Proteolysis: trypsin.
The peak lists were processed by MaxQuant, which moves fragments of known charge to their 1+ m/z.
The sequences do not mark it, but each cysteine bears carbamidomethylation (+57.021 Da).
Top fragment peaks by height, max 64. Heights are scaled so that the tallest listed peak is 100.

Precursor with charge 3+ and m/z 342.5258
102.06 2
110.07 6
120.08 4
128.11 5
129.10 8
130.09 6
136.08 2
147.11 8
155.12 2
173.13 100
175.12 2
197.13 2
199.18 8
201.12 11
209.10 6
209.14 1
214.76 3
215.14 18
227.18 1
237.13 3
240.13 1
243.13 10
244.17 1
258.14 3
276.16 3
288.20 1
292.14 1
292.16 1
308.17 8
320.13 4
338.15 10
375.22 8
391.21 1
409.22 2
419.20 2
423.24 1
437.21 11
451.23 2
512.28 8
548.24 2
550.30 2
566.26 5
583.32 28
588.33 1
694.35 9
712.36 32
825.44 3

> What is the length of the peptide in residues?
Number of residues: 9.

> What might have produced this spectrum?
SLIEAHVEK
ID confidence: 99%
Lower-ranked matches: nothing close

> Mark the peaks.
102.06 is imm E, 110.07 is imm H, 129.10 is y1-H2O, 130.09 is y1-NH3, 147.11 is y1, 173.13 is a2, 199.18 is int. LI-CO, 201.12 is b2, 209.10 is int. AH, 209.14 is int. HV-CO, 215.14 is int. IE-CO, 227.18 is int. LI, 237.13 is int. HV, 243.13 is int. IE, 258.14 is y2-H2O, 276.16 is y2, 292.16 is y5^2, 308.17 is int. AHV, 320.13 is int. EAH-H2O, 338.15 is int. EAH, 375.22 is y3, 437.21 is int. EAHV, 451.23 is int. IEAH, 512.28 is y4, 583.32 is y5, 694.35 is y6-H2O, 712.36 is y6, 825.44 is y7